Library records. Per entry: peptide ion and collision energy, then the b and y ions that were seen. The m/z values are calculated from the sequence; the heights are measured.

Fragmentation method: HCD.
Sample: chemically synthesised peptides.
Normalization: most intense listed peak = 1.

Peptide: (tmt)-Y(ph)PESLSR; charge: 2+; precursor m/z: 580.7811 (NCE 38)
175.119 0.88 <y1>
262.151 0.27 <y2>
344.685 0.02 <y6²⁺>
375.235 0.12 <y3>
462.267 0.55 <y4>
473.200 1.00 <b1>
570.253 0.04 <b2>
591.310 0.04 <y5>
688.362 0.82 <y6>
699.295 0.40 <b3>
786.327 0.36 <b4>
899.411 0.15 <b5>
986.443 0.14 <b6>

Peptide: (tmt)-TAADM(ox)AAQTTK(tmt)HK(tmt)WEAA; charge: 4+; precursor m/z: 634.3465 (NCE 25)
576.998 0.25 <y11³⁺>
588.319 0.50 <b4>
649.689 0.25 <y13³⁺>
714.922 0.25 <y8²⁺>
765.446 0.50 <y9²⁺>
829.475 1.00 <y10²⁺>
864.994 0.25 <y11²⁺>

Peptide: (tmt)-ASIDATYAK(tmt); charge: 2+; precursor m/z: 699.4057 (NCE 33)
301.207 0.42 <b1>
376.276 0.38 <y1>
388.239 0.31 <b2>
447.313 0.29 <y2>
501.323 0.23 <b3>
610.376 0.25 <y3>
616.350 1.00 <b4>
687.387 0.22 <b5>
711.424 0.24 <y4>
782.461 0.71 <y5>
788.435 0.21 <b6>
897.488 0.27 <y6>
951.498 0.14 <b7>
1010.572 0.09 <y7>
1022.536 0.12 <b8>
1097.604 0.25 <y8>

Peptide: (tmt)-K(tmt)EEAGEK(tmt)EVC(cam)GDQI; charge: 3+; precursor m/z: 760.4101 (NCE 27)
260.160 0.23 <y2>
294.218 0.08 <b1²⁺>
358.739 0.31 <b2²⁺>
423.260 0.54 <b3²⁺>
458.779 0.38 <b4²⁺>
487.290 0.15 <b5²⁺>
551.811 0.46 <b6²⁺>
592.240 0.31 <y5>
691.308 0.08 <y6>
730.440 0.46 <b7²⁺>
794.961 0.62 <b8²⁺>
844.495 1.00 <b9²⁺>
924.511 0.31 <b10²⁺>
953.021 0.23 <b11²⁺>
1010.535 0.69 <b12²⁺>
1074.564 0.15 <b13²⁺>
1177.608 0.08 <y8>